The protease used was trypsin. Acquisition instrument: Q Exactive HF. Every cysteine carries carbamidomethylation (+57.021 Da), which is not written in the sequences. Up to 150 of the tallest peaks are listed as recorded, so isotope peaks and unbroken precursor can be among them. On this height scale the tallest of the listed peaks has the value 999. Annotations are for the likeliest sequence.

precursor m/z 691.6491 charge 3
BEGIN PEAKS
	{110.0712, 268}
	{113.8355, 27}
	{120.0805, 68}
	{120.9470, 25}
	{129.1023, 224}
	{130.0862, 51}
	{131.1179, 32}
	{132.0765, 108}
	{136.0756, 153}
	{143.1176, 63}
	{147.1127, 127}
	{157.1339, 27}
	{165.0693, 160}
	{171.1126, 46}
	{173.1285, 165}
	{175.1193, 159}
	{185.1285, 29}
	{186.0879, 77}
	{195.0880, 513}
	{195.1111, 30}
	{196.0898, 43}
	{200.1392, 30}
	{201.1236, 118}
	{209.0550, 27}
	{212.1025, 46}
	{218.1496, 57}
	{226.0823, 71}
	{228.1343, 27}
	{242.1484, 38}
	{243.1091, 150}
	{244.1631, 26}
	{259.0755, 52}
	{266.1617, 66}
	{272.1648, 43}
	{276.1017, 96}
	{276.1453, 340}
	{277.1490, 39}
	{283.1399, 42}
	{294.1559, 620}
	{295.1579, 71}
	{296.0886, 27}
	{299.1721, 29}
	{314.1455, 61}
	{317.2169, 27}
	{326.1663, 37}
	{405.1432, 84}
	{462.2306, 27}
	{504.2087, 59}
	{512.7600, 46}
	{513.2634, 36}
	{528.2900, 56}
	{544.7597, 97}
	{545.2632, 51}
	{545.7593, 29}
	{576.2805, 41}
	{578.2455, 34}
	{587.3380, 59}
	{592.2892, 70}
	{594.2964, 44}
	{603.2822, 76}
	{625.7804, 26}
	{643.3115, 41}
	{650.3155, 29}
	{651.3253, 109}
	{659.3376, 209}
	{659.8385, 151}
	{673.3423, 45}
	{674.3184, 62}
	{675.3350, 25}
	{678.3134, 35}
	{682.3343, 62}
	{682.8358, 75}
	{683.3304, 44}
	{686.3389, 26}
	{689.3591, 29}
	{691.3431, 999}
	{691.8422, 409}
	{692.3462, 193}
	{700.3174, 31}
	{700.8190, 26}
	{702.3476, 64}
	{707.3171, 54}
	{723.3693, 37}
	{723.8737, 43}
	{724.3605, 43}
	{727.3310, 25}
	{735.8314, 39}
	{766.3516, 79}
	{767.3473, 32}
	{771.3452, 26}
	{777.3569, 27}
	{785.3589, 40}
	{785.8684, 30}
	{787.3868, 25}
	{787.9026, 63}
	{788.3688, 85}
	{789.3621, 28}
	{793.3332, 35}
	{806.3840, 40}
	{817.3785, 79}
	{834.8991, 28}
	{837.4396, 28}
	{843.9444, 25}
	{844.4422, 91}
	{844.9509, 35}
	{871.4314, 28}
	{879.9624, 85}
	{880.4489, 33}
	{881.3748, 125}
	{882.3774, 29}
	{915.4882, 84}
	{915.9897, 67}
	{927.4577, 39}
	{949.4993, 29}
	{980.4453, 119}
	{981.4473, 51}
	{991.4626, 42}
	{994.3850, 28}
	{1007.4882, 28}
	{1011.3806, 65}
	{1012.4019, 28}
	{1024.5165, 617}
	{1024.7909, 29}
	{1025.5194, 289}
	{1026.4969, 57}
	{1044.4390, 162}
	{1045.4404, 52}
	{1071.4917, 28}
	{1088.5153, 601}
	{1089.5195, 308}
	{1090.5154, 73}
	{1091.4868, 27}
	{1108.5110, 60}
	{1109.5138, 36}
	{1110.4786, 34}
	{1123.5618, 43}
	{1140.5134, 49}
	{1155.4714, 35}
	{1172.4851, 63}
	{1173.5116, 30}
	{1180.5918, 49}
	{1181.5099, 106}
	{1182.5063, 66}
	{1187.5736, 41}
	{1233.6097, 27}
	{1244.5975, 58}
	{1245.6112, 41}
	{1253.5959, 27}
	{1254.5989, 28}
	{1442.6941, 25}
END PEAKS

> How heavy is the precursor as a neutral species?
Multiplying (m/z − 1.00728) by 3 gives a neutral mass of 2071.925 Da.

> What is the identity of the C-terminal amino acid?
That is arginine (R).

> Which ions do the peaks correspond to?
175.1193 → y1
594.2964 → y5
651.3253 → y6
326.1663 → y6^2
766.3516 → y7
881.3748 → y8
1044.4390 → y9
1172.4851 → y10
700.3174 → y12^2
735.8314 → y13^2
785.3589 → y14^2
834.8991 → y15^2
276.1017 → b2
405.1432 → b3
504.2087 → b4
603.2822 → b5
674.3184 → b6
788.3688 → b7
817.3785 → y8-CH4SO
980.4453 → y9-CH4SO
1155.4714 → y10-NH3
578.2455 → y10-NH3^2
727.3310 → y13-NH3^2
212.1025 → b2-CH4SO
259.0755 → b2-NH3
724.3605 → b7-CH4SO
771.3452 → b7-NH3
136.0756 → imm(Y)
700.8190 → y12^2 13C
882.3774 → y8 13C
981.4473 → y9-CH4SO 13C
1045.4404 → y9 13C

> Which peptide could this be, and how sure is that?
{"M[+15.9949]QEVVANLQYDDGSGM[+15.9949]KR": "99%"}

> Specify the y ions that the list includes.
y1, y5, y6, y7, y8, y9, y10, y12, y13, y14 and y15.

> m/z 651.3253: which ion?
m/z 651.3253 is y6: the last 6 residues (GSGMKR), charge 1+.